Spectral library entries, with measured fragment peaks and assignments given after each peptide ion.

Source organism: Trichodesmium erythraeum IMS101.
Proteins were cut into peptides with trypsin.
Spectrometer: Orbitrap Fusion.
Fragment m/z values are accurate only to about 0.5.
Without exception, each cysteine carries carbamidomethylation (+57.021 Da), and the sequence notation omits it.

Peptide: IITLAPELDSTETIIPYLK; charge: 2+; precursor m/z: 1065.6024
169.10 122
187.17 164
197.10 104
199.19 343 a2
215.15 286
227.11 524 b2
228.07 133
260.17 210 y2
261.12 137
284.16 122
286.11 489
298.18 118
310.23 598 b3-H2O
328.21 563 b3
340.15 154
354.16 152
371.25 141
374.12 143
375.20 101
381.17 133
383.23 102
399.20 359
413.14 134
423.26 411 y3 or b4-H2O
430.20 104
441.22 179 b4
454.25 105
455.20 448
456.11 155
467.30 110
515.26 149
520.32 999 y4
521.27 314 y4 iso1
542.23 134
551.25 127
561.25 122
607.29 125
625.22 145
629.26 180
633.31 257 y5
634.32 108 y5 iso1
647.30 114
742.31 141
746.38 110 y6
754.29 233
772.29 121
773.29 107
838.30 100
847.38 159 y7
855.34 443
856.37 207
857.08 125
873.36 108
968.43 292
969.43 104
986.46 118
987.42 140
1081.47 118
1099.43 179
1164.59 141 y10
1218.31 110
1279.54 122 y11
1618.74 264 y14
1619.74 220 y14 iso1
ID confidence: confident, 99%

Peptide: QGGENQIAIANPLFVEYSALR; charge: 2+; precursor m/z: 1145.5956
175.05 177 y1
187.12 165
243.15 175 b3
301.16 150
326.11 196
355.09 234 b4-NH3
358.27 177
394.11 196
398.26 172
410.19 180
429.13 181 y4-NH3
441.13 158
451.10 206
468.20 219 b5-H2O
469.09 432 b5-NH3
470.15 162 b5-NH3 iso1
486.16 267 b5
579.20 176
580.18 411
581.18 220
596.19 170 b6-H2O
597.23 985 b6-NH3
598.23 401 b6-NH3 iso1
599.28 216
609.29 654 y5
670.36 208
682.33 150
694.26 159
709.24 192 b7-H2O
710.24 521 b7-NH3
711.23 224 b7-NH3 iso1
738.43 243 y6
739.35 215
764.35 266
765.34 225
780.31 222 b8-H2O
781.34 216
782.37 198
798.39 151 b8
837.44 275 y7
838.44 168 y7 iso1
911.45 174 b9
956.72 443
984.46 214 y8
985.52 201
1137.14 154
1194.51 693 y10
1194.82 256
1195.62 897
1196.49 306
1221.63 163
1308.71 445 y11
1309.67 335 y11 iso1
1310.81 194
1379.62 820 y12
1380.61 999
1381.63 376
1492.77 328 y13
1493.68 444
1493.99 155
1494.53 195
1563.80 581 y14
1564.79 721
1565.76 546
ID confidence: confident, 99%

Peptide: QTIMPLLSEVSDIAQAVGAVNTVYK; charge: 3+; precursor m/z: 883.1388
173.12 282
183.15 156
200.07 165
201.08 273
230.14 161 b2
310.16 137 y2
315.16 170 a3
324.15 198
325.18 347 b3-H2O
327.18 173
339.14 176
341.23 254
343.18 216 b3
381.21 132
409.21 147 y3
453.21 172
456.25 192 b4-H2O
457.13 181
474.19 236 b4
498.17 201
500.25 149
507.24 214
510.30 153 y4
524.21 141
525.24 151
540.21 187
542.22 180
548.25 148
554.24 153 b5-NH3
613.19 234
623.30 214
624.35 327 y5
625.24 187
639.37 170
684.19 198 b6
723.38 238 y6
724.32 147
780.48 173
794.33 227 y7
795.44 191
797.40 368 b7
823.41 165
841.44 223
842.40 162
851.39 999 y8
852.44 480 y8 iso1
853.46 139
866.44 130 b8-H2O
950.47 530 y9
951.51 326 y9 iso1
952.47 142
1013.43 257 b9
1021.48 329 y10
1022.52 275
1112.47 154 b10
1132.57 135 y11-NH3
1149.65 148 y11
1150.53 183
1220.52 211 y12
1221.68 181 y12 iso1
1296.60 161 b12-H2O
1321.55 354
1322.59 347
1323.69 256
ID confidence: confident, 99%

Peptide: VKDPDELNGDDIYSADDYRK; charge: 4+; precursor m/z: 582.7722
129.21 208
130.23 141
136.06 416 imm(Y)
201.18 159
228.14 121 b2
288.10 333
338.17 185
342.12 235
343.16 190
373.14 138
384.12 119 y6(2+)
385.11 182
401.14 123
402.09 304
403.09 136
411.18 121
427.67 175 y7(2+)
428.16 205
453.22 145
455.19 183
456.15 175
457.19 322
458.21 124
466.20 611 y3
467.25 153 y3 iso1
470.19 166
480.13 137
498.17 160
509.27 256 y8(2+)
555.27 202 b5
565.23 145
566.28 133
568.16 134
570.16 198
585.30 160
613.20 324
614.24 152
623.21 142 y10(2+)
646.26 196
684.25 386 b6
685.26 271
693.27 145
696.33 216 y5
697.32 174
709.29 182 y12(2+)
709.72 175
726.30 257
758.28 191
766.31 161 y13(2+)
766.84 183
767.34 501 y6
768.34 285 y6 iso1
769.29 150
783.35 203
797.41 175 b7
849.39 161
854.34 941 y7
855.38 573 y7 iso1
856.38 157
889.36 126
1001.34 139
1017.44 999 y8
1018.43 639 y8 iso1
1019.35 155
ID confidence: confident, 99%

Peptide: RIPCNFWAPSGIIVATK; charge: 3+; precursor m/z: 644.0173
130.19 277
136.10 626 b2(2+)
159.04 439 imm(W)
175.11 230
207.12 355
227.17 136
235.11 234
237.07 200
270.21 143 b2
286.13 182
287.14 173
304.20 410
318.16 155
319.18 151 y3
327.24 193
336.19 174
355.18 208
418.19 230 y4
419.20 250
420.18 128
443.23 203 y9(2+)
468.27 135
491.75 141
513.20 156
513.72 155
527.20 225 b4
531.32 136 y5
532.27 193
539.30 134
549.16 184
606.30 123 b10-H2O(2+)
620.26 131
638.34 136
641.26 459 b5
657.35 131
701.42 198 y7
707.32 330
708.32 131
709.35 135
756.39 181
760.38 351 a6
761.34 172
788.35 999 b6 or y8
789.39 332
815.42 155
829.38 148
830.39 190
835.37 390
836.37 147
853.35 298
854.38 165
885.48 734 y9
886.48 555
887.44 215
888.40 287
916.37 149
946.39 125 a7
956.44 178 y10 or b7-H2O
974.38 190 b7
982.51 334
983.45 129
1017.47 362
1018.41 212
1045.45 268 b8
ID confidence: confident, 99%